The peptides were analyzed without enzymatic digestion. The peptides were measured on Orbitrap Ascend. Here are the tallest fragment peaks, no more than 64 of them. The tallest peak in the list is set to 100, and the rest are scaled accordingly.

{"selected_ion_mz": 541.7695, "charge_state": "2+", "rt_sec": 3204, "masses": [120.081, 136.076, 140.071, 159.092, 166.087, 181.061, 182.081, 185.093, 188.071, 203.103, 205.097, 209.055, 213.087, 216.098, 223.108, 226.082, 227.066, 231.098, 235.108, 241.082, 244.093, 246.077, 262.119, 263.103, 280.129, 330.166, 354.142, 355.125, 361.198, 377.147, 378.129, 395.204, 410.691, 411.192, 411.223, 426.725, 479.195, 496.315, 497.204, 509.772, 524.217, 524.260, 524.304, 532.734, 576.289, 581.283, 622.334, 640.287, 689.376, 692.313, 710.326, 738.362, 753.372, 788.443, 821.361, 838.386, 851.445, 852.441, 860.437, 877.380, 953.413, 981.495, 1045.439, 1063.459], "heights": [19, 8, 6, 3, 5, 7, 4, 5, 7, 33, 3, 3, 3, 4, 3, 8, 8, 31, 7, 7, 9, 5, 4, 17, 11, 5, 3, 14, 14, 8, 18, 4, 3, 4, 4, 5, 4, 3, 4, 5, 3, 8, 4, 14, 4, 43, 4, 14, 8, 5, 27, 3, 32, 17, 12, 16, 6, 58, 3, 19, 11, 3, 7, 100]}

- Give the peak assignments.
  {"852.441": "y7", "203.103": "a2", "753.372": "y6", "231.098": "b2", "120.081": "imm. F", "788.443": "y7-CH4SO", "640.287": "y5", "689.376": "y6-CH4SO", "426.725": "y7(2+)", "509.772": "prec-CH4SO(2+)", "330.166": "b3", "166.087": "y1", "576.289": "y5-CH4SO", "860.437": "b7", "213.087": "b2-H2O", "223.108": "y2"}

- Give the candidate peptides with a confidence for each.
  {"TEVLRNM[Oxidation]GF": "confident, 99%"}
Probable co-eluting peptide: QDQEGYRW [z=2] - y1 205.097, b2 244.093, y2 361.198, y3 524.260, y4 581.283, y5 710.326, y6 838.386, b7 877.380, y7 953.413